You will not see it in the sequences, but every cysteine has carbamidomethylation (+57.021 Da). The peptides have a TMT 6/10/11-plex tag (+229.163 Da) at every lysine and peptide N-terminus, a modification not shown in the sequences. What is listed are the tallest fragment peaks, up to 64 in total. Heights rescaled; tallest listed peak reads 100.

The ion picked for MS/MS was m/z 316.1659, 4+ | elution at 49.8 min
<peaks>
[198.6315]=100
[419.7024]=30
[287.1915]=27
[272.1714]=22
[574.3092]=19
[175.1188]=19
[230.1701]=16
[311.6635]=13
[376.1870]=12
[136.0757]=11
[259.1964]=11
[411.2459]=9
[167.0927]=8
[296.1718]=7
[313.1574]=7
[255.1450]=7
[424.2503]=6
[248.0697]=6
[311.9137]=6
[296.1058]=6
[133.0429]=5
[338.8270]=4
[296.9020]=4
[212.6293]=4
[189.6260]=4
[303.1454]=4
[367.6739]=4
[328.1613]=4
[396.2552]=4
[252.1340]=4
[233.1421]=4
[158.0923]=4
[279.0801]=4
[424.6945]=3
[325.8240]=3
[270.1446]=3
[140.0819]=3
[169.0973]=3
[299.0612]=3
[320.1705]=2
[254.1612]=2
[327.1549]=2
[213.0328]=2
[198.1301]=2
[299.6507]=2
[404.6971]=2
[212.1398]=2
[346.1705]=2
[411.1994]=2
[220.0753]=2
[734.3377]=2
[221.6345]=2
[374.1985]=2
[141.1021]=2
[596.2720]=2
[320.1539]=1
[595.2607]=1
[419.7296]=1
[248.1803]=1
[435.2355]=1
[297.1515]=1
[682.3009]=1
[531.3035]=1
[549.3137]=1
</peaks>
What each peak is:
y1 +R: 175.1188
y2 +P: 272.1714
y4^2 +YR: 296.1718
y5^2 +C: 376.1870
y6^2 +S: 419.7024
y7^3 +H: 325.8240
b1 +G: 287.1915
b2 +H: 424.2503
b2^2: 212.6293
y1-17: 158.0923
y2-18: 254.1612
y2-17: 255.1450
y3-17: 411.2459
y4-17: 574.3092
y5-17: 734.3377
y5-17^2: 367.6739
b4-18^2: 327.1549
a1: 259.1964
a2: 396.2552
parent-18^4: 311.6635
int. SC-28: 220.0753
int. SC: 248.0697
int. YR: 320.1705
imm. C(cam): 133.0429
imm. Y: 136.0757
cleaved tag: 230.1701
parent-18^4 M+1: 311.9137
Interpretation: GHSCYRPR, 0.99
Molecular formula: C50[13C]4H85N18[15N]O14S
Theoretical neutral mass: 1260.6349 Da
Mass error: -0.3 ppm
Intensity explained: 56%
Bond coverage: 6 of 7
Species: Homo sapiens
Measured neutral mass: 1260.634 Da

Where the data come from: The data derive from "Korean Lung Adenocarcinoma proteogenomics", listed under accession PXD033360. The sample was prepared from Homo sapiens. Recorded for this sample: material: lung tissue; clinical group: never-smoker lung adenocarcinoma without EGFR or ALK alteration; extract: tryptic peptides, high-pH reversed-phase fraction, global proteome; fraction: 19. Proteolysis was carried out with trypsin. Mass spectrometer Q Exactive, fragmentation HCD.